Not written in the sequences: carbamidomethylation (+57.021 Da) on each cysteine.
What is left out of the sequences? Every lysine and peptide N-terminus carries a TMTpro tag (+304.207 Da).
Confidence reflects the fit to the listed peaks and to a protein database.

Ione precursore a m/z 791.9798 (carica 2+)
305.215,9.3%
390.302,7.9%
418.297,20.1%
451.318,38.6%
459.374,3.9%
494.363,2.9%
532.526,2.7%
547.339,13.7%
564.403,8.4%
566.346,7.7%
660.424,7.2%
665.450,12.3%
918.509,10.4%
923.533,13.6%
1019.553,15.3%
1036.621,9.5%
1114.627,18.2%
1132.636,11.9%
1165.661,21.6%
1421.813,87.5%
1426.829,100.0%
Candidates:
#1 IELEETIK (99%)
PTMs: only the fixed ones
Elemental formula: C59[13C]14H125N11[15N]4O22
Calculated mass: 1581.9475 Da
Explained intensity: 52%
Backbone bonds with an ion: 6 of 7
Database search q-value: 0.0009
Species: Homo sapiens
Neutral mass: 1581.945 Da
Order not fixed by the main ion series: none
Annotated peaks:
mz,ion
305.215,cleaved tag
390.302,a1
418.297,b1
451.318,y1
547.339,b2
564.403,y2
660.424,b3
665.450,y3
918.509,b5
923.533,y5
1019.553,b6
1036.621,y6
1114.627,b7-18
1132.636,b7
1165.661,y7

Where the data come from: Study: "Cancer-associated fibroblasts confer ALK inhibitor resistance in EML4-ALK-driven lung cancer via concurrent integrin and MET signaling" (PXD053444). The origin of the sample is Homo sapiens. The sample: run type: fraction series; extract: whole proteome (no phospho-enrichment); tmt channels: vehicle (DMSO) or ALK inhibitor (AL1), monoculture or coculture with fibroblasts, 4 replicates each; fraction: 12. The protease used was trypsin. Mass spectrometer used: Q Exactive.